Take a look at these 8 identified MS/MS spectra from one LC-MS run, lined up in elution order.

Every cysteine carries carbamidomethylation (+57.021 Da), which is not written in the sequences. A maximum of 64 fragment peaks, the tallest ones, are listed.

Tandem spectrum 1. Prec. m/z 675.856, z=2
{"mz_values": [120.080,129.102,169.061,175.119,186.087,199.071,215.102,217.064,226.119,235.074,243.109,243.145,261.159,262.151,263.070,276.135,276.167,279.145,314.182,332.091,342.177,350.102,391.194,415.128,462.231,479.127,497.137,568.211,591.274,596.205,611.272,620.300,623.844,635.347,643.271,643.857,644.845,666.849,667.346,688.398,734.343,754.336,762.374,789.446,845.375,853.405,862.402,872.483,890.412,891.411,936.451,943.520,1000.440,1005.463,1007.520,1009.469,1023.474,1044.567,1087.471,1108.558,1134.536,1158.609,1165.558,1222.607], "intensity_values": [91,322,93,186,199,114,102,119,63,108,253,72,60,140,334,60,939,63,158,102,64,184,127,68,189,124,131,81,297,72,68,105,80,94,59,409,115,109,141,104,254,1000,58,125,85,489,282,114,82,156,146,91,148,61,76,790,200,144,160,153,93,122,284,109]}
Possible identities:
1. KNTAM(ox)TGEITLR - 0.90
Backbone bonds with an ion: 6 of 11
From protein: Lon protease (lon, A0A2M8TTH5)
Measured neutral mass: 1349.697 Da
Assigned peaks: y1 = 175.119 | b2-17 = 226.119 | b2 = 243.145 | precursor-64^2 = 643.857 | precursor-18^2 = 666.849 | precursor-17^2 = 667.346 | y6 = 688.398 | y7 = 789.446 | y8-64 = 872.483 | y9-64 = 943.520 | y9 = 1007.520 | y10-64 = 1044.567 | y10 = 1108.558 | y11-64 = 1158.609 | y11 = 1222.607
Probably mixed in: GQGVFQNTQESR (2+), giving b2 = 186.087 | b3 = 243.109 | y2 = 262.151 | b4 = 342.177 | y3 = 391.194 | y5 = 620.300 | y6 = 734.343 | y7 = 862.402 | y8 = 1009.469 | y10 = 1165.558

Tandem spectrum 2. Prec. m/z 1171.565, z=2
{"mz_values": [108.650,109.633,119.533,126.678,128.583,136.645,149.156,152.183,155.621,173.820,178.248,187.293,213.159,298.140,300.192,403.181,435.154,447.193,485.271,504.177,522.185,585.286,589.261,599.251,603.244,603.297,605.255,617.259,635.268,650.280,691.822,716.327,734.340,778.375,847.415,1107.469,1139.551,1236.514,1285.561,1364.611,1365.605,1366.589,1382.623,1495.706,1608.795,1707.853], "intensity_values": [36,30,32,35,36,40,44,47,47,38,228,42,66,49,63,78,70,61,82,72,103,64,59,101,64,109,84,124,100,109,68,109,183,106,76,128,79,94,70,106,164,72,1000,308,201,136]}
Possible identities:
1. MTSDSIVIIPTYNEKENMEK - 0.90
Backbone bonds with an ion: 9 of 19
Measured neutral mass: 2341.115 Da
Assigned peaks: int(IV) = 213.159 | int(SIV) = 300.192 | int(SDSI) = 403.181 | b4 = 435.154 | b5-18 = 504.177 | b5 = 522.185 | int(PTYNE) = 605.255 | b6-18 = 617.259 | b6 = 635.268 | y5 = 650.280 | y11^2 = 691.822 | b7-18 = 716.327 | b7 = 734.340 | y6 = 778.375 | b8 = 847.415 | y10 = 1285.561 | y11-18 = 1364.611 | y11-17 = 1365.605 | y11 = 1382.623 | y12 = 1495.706 | y13 = 1608.795 | y14 = 1707.853

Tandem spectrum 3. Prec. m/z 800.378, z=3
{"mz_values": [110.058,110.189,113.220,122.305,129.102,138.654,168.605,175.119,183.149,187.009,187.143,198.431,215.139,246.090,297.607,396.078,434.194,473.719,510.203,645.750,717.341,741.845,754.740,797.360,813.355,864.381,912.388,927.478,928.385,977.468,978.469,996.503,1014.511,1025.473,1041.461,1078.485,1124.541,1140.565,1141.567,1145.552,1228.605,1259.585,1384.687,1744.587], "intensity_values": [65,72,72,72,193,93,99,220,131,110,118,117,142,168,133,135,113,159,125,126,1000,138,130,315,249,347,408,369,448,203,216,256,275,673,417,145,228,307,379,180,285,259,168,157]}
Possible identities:
1. KSDGSLEPLSMNVIDTGM(ox)GFER - 0.85
Backbone bonds with an ion: 9 of 21
From protein: Alanine--tRNA ligase (alaS, A0AAD1BIR5)
Measured neutral mass: 2398.112 Da
Assigned peaks: y1 = 175.119 | b7 = 717.341 | b8-17 = 797.360 | y7 = 813.355 | y8-64 = 864.381 | b9 = 927.478 | y8 = 928.385 | y9-64 = 977.468 | y9-64 M+1 = 978.469 | b10-18 = 996.503 | b10 = 1014.511 | y9 = 1041.461 | b11 = 1145.552 | b12 = 1259.585

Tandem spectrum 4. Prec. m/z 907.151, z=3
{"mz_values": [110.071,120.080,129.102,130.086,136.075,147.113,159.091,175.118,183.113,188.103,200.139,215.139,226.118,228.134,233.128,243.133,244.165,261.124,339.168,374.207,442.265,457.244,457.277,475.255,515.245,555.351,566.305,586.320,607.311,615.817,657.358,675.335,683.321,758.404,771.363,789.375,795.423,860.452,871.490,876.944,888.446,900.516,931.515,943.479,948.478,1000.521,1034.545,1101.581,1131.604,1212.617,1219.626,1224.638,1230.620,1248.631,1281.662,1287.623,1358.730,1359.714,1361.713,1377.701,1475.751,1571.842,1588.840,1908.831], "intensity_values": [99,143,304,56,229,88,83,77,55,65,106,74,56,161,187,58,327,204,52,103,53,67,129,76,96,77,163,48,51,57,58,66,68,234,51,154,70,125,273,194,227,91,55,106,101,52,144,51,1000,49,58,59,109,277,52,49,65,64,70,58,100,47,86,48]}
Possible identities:
1. AKIELSSTTSTEINLPYITAEGGVPK - 0.99
Backbone bonds with an ion: 16 of 25
From protein: Chaperone protein DnaK (dnaK, A0A2G8I9B2)
Measured neutral mass: 2718.431 Da
Assigned peaks: y1-18 = 129.102 | y1-17 = 130.086 | imm(Y) = 136.075 | y1 = 147.113 | b2-17 = 183.113 | b2 = 200.139 | int(IT) = 215.139 | int(IN) = 228.134 | int(PY-28) = 233.128 | int(IE) = 243.133 | y2 = 244.165 | int(PY) = 261.124 | int(LPY) = 374.207 | b4 = 442.265 | y5 = 457.277 | int(PYIT) = 475.255 | b5 = 555.351 | y11^2 = 566.305 | y6 = 586.320 | b12-18^2 = 615.817 | y7 = 657.358 | int(PYITAE) = 675.335 | y8 = 758.404 | y9 = 871.490 | b9 = 931.515 | y10 = 1034.545 | b11-18 = 1101.581 | y11 = 1131.604 | b12-18 = 1230.620 | b12 = 1248.631 | y13 = 1358.730 | b13 = 1361.713 | b14 = 1475.751 | b15 = 1588.840

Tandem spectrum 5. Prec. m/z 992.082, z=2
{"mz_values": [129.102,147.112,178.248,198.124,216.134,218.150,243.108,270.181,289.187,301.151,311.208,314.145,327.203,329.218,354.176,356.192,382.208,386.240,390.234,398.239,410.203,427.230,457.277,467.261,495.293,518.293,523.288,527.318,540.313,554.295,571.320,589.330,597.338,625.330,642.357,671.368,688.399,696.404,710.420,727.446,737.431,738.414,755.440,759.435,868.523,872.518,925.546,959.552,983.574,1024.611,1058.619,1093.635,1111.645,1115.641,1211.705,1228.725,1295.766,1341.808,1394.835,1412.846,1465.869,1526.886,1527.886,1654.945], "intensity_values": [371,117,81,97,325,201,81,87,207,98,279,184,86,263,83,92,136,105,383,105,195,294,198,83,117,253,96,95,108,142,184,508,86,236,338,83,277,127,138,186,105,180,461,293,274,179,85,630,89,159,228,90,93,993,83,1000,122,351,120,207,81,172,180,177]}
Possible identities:
1. SKLGANAILGVSLAVAQTAAK - 0.99
Backbone bonds with an ion: 19 of 20
From protein: Enolase (eno, A0A2A6EF08)
Measured neutral mass: 1982.149 Da
Assigned peaks: y1-18 = 129.102 | y1 = 147.112 | b2-18 = 198.124 | b2 = 216.134 | y2 = 218.150 | int(GAN) = 243.108 | int(LGV) = 270.181 | y3 = 289.187 | int(AQT) = 301.151 | b3-18 = 311.208 | int(GANA) = 314.145 | b3 = 329.218 | int(LGAN) = 356.192 | b4 = 386.240 | y4 = 390.234 | b5 = 457.277 | y5 = 518.293 | b6-17 = 554.295 | b6 = 571.320 | y6 = 589.330 | b7-17 = 625.330 | b7 = 642.357 | y7-17 = 671.368 | y7 = 688.399 | a8 = 727.446 | b8-18 = 737.431 | b8-17 = 738.414 | b8 = 755.440 | y8 = 759.435 | b9 = 868.523 | y9 = 872.518 | b10 = 925.546 | y10 = 959.552 | precursor-17^2 = 983.574 | b11 = 1024.611 | y11 = 1058.619 | b12-18 = 1093.635 | b12 = 1111.645 | y12 = 1115.641 | y13-17 = 1211.705 | y13 = 1228.725 | b14 = 1295.766 | y14 = 1341.808 | b15 = 1394.835 | y15 = 1412.846 | b16 = 1465.869 | y16 = 1526.886 | y16 M+1 = 1527.886 | y18 = 1654.945

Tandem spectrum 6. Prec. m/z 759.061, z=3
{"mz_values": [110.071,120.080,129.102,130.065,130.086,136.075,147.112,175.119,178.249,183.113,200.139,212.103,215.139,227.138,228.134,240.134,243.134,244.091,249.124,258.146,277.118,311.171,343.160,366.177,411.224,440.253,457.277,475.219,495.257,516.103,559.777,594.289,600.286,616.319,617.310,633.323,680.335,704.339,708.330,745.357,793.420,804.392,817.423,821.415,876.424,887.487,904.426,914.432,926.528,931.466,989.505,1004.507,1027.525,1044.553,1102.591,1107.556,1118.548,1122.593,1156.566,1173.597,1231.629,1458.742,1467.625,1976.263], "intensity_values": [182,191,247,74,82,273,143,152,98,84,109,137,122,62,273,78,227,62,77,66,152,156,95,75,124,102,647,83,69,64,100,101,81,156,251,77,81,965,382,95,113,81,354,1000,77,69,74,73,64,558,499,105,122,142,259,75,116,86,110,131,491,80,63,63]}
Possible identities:
1. LNDLDHIPAIELNISCPNVK - 0.99
Backbone bonds with an ion: 13 of 19
From protein: Dihydroorotate dehydrogenase (pyrD, A0A2G9IET6)
Measured neutral mass: 2274.161 Da
Assigned peaks: imm(H) = 110.071 | y1-18 = 129.102 | y1-17 = 130.086 | y1 = 147.112 | a2 = 200.139 | int(PN) = 212.103 | int(IE-28) = 215.139 | b2 = 228.134 | int(IE) = 243.134 | int(PNV) = 311.171 | b3 = 343.160 | int(LDH) = 366.177 | int(PAIE) = 411.224 | y4-17 = 440.253 | y4 = 457.277 | b9^2 = 495.257 | y5-17 = 600.286 | b11^2 = 616.319 | y5 = 617.310 | a6 = 680.335 | y6 = 704.339 | b6 = 708.330 | a7 = 793.420 | b7-17 = 804.392 | y7 = 817.423 | b7 = 821.415 | y8-17 = 914.432 | y8 = 931.466 | b9 = 989.505 | y9-17 = 1027.525 | y9 = 1044.553 | b10 = 1102.591 | y10-17 = 1156.566 | y10 = 1173.597 | b11 = 1231.629

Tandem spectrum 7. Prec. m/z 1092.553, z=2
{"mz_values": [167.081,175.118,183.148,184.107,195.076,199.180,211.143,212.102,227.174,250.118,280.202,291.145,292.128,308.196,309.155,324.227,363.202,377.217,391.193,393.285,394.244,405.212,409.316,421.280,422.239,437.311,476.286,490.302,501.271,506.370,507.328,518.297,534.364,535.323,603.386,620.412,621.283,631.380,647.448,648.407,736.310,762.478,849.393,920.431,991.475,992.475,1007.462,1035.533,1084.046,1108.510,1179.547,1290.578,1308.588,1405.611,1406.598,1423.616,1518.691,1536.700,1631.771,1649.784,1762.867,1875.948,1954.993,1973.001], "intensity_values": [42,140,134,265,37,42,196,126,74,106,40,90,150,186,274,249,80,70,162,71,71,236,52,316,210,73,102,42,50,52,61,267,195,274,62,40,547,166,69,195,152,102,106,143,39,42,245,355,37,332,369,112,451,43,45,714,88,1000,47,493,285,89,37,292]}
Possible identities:
1. NPPILILDEATSALDTESER - 0.99
Backbone bonds with an ion: 17 of 19
Measured neutral mass: 2183.091 Da
Assigned peaks: y1 = 175.118 | int(PI-28) = 183.148 | a2 = 184.107 | b2-17 = 195.076 | int(IL-28) = 199.180 | int(PI) = 211.143 | b2 = 212.102 | int(IL) = 227.174 | b3-18 = 291.145 | b3-17 = 292.128 | int(PPI) = 308.196 | b3 = 309.155 | int(PIL) = 324.227 | y3 = 391.193 | a4 = 394.244 | b4-17 = 405.212 | int(PPIL) = 421.280 | b4 = 422.239 | int(PILI) = 437.311 | a5 = 507.328 | b5-17 = 518.297 | int(PPILI) = 534.364 | b5 = 535.323 | a6 = 620.412 | y5 = 621.283 | b6-17 = 631.380 | int(PPILIL) = 647.448 | b6 = 648.407 | y6 = 736.310 | y7 = 849.393 | y8 = 920.431 | y9 = 1007.462 | y19^2 = 1035.533 | precursor-17^2 = 1084.046 | y10 = 1108.510 | y11 = 1179.547 | y12-18 = 1290.578 | y12 = 1308.588 | y13-18 = 1405.611 | y13-17 = 1406.598 | y13 = 1423.616 | y14-18 = 1518.691 | y14 = 1536.700 | y15-18 = 1631.771 | y15 = 1649.784 | y16 = 1762.867 | y17 = 1875.948 | y18-18 = 1954.993 | y18 = 1973.001

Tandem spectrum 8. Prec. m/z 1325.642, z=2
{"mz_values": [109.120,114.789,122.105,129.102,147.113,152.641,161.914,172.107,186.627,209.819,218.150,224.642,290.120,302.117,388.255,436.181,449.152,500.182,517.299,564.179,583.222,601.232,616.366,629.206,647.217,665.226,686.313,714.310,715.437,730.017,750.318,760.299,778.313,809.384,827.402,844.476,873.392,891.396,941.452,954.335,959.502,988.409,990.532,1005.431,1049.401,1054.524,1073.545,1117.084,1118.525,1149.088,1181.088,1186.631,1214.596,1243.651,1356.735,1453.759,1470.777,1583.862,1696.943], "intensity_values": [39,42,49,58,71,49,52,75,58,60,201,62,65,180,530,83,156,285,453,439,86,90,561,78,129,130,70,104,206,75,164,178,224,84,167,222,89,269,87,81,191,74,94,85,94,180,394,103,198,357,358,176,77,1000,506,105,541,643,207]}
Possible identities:
1. ASMPGM(ox)M(ox)DTILNLGLNDEVVEGLAK - 0.98
Backbone bonds with an ion: 16 of 24
Measured neutral mass: 2649.269 Da
Assigned peaks: y1-18 = 129.102 | y1 = 147.113 | y2 = 218.150 | b3 = 290.120 | int(PGM(ox)) = 302.117 | y4 = 388.255 | int(PGM(ox)M(ox)) = 449.152 | y5 = 517.299 | int(PGM(ox)M(ox)D) = 564.179 | y6 = 616.366 | int(PGM(ox)M(ox)DT) = 665.226 | y7 = 715.437 | y8 = 844.476 | b9 = 954.335 | y9 = 959.502 | b10-18 = 1049.401 | y10 = 1073.545 | y22-64^2 = 1149.088 | y22^2 = 1181.088 | y11 = 1186.631 | y12 = 1243.651 | y13 = 1356.735 | y14-17 = 1453.759 | y14 = 1470.777 | y15 = 1583.862 | y16 = 1696.943

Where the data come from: The biological source of the sample is Prevotella intermedia ATCC 25611 = DSM 20706. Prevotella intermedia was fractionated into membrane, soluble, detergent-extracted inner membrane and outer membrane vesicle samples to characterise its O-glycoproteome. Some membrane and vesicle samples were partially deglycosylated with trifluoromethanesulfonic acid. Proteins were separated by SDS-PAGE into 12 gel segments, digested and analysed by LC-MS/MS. Sample conditions: strain: ATCC 25611. Digestion of the proteins employed trypsin. The measurements were made on Orbitrap Fusion Lumos.